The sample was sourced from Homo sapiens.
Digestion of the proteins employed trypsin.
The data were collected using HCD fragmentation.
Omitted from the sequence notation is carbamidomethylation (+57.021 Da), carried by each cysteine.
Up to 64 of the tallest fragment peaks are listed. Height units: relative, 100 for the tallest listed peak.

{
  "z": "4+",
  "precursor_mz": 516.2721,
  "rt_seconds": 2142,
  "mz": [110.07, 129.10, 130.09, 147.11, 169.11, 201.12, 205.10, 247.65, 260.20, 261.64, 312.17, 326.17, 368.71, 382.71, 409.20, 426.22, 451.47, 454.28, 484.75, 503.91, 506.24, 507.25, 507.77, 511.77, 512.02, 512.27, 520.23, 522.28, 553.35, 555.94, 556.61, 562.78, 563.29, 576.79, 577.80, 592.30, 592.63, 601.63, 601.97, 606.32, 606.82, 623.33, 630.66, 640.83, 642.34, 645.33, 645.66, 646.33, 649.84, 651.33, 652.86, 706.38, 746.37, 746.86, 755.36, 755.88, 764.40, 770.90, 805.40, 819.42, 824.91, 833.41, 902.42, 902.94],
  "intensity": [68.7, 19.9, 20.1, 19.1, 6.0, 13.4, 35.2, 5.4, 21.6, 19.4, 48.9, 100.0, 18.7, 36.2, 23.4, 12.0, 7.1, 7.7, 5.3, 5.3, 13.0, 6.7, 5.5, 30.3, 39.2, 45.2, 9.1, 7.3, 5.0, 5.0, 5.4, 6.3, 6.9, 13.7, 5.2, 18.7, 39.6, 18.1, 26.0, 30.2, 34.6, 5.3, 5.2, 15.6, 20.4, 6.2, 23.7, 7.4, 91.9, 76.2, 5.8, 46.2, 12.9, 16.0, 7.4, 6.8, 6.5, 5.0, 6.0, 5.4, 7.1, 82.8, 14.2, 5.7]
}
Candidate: HRDLELSGDRGWSVGHLK (0.99)
PTMs: none | Elemental formula: C89H140N30O27 | Calculated monoisotopic mass: 2061.0504 Da | Bond coverage: 12 of 17 | Organism: Homo sapiens | Observed mass: 2061.059 Da
Labelled peaks:
- 147.11: y1
- 260.20: y2
- 454.28: y4
- 553.35: y5
- 577.80: y10^2+
- 606.32: y11^2+
- 649.84: y12^2+
- 706.38: y13^2+
- 770.90: y14^2+
- 642.34: y17^3+
- 409.20: b3
- 205.10: b3^2+
- 522.28: b4
- 261.64: b4^2+
- 651.33: b5
- 326.17: b5^2+
- 764.40: b6
- 382.71: b6^2+
- 426.22: b7^2+
- 755.36: b13^2+
- 503.91: b13^3+
- 833.41: b15^2+
- 555.94: b15^3+
- 601.63: b16^3+
- 129.10: y1-H2O
- 130.09: y1-NH3
- 640.83: y12-H2O^2+
- 746.37: b13-H2O^2+
- 623.33: a5
- 511.77: precursor-H2O^4+
- 512.02: precursor-NH3^4+
- 201.12: int(LS)
- 110.07: H immonium
- 512.27: precursor-NH3^4+ isotope
- 601.97: b16^3+ isotope
- 606.82: y11^2+ isotope
- 746.86: b13-H2O^2+ isotope